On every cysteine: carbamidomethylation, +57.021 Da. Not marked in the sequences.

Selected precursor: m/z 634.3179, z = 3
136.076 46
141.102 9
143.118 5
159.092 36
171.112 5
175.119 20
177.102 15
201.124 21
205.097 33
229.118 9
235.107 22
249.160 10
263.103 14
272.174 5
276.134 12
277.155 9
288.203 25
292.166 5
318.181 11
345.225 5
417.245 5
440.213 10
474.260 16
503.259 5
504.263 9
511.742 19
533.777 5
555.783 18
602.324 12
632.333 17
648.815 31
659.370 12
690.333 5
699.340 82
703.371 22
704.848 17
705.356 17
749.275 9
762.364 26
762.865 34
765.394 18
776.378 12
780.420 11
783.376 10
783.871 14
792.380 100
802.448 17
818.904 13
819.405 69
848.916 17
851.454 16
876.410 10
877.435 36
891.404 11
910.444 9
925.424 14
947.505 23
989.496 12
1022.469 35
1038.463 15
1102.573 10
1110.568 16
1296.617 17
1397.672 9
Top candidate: FGIWTGEYKCEIELR
Confidence in the match: 0.99
Modified residues: only the fixed ones; Chemical formula: C87H129N21O25S; Monoisotopic mass: 1899.9189 Da; Bonds covered: 12 of 14; From protein: Zinc finger CCHC domain-containing protein 3 (ZCCHC3, Q9NUD5); Residues: 290-304; Protein's organism: Homo sapiens; Order taken from the database: G6-E7, E11-I12
Peak labels:
Imm-Y	136.08
int GI-CO	143.12
Imm-W	159.09
int GI	171.11
y1	175.12
a2	177.10
b2	205.10
y2	288.20
int YK	292.17
b3	318.18
y3	417.25
y7^2	474.26
b4	504.26
y8^2	555.78
y10^2	648.82
y5	659.37
y11-H2O^2	690.33
y11^2	699.34
y12-H2O^2	783.38
y12-NH3^2	783.87
y12^2	792.38
y6	819.41
y13^2	848.92
y14^2	877.44
y7	947.51
y8	1110.57
y10	1296.62
y11	1397.67

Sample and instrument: Taxonomy: Homo sapiens. Sample conditions: strain: HEK293T; material: cells. Digestion was done with trypsin. Fragmentation was carried out by HCD.